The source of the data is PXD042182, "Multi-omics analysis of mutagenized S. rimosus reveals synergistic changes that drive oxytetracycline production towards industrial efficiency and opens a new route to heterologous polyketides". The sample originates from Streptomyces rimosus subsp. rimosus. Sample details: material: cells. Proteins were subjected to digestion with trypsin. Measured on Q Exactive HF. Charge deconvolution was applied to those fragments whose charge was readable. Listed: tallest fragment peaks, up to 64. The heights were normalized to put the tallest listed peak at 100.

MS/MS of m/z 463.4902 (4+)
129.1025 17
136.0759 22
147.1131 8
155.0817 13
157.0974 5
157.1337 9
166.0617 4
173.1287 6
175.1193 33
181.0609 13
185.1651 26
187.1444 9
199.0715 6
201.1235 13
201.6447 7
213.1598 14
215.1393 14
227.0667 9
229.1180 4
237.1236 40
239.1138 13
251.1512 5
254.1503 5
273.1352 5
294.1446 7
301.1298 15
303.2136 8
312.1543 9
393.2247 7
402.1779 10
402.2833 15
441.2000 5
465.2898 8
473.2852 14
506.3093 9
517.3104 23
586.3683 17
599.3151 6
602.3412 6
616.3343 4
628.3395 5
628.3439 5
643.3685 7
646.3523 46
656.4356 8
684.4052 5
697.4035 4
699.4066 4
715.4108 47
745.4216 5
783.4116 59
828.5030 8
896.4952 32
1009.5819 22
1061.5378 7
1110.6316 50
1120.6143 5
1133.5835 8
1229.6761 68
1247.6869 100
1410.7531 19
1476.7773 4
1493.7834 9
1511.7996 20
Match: [Gln->pyro-Glu]-QDITYHTLLHEDVKR
Probability: 99%
Error: -0.3 ppm
Backbone bonds with an ion: 13 of 14
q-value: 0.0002
Species: Streptomyces rimosus
Observed mass: 1849.932 Da
Order taken from the database: Q1-D2
Marked peaks: 136.0759 (imm(Y)), 175.1193 (y1), 187.1444 (int. IT-28), 199.0715 (a2), 201.1235 (int. DI-28), 201.6447 (y3^2), 215.1393 (int. IT), 227.0667 (b2), 229.1180 (int. DI), 239.1138 (int. HT), 251.1512 (int. LH), 273.1352 (int. YH-28), 301.1298 (int. YH), 303.2136 (y2), 312.1543 (a3), 402.1779 (int. TYH), 402.2833 (y3), 441.2000 (b4), 517.3104 (y4), 628.3395 (y5-18), 646.3523 (y5), 783.4116 (y6), 896.4952 (y7), 1009.5819 (y8), 1110.6316 (y9), 1229.6761 (y10-18), 1247.6869 (y10), 1410.7531 (y11), 1493.7834 (y12-18), 1511.7996 (y12)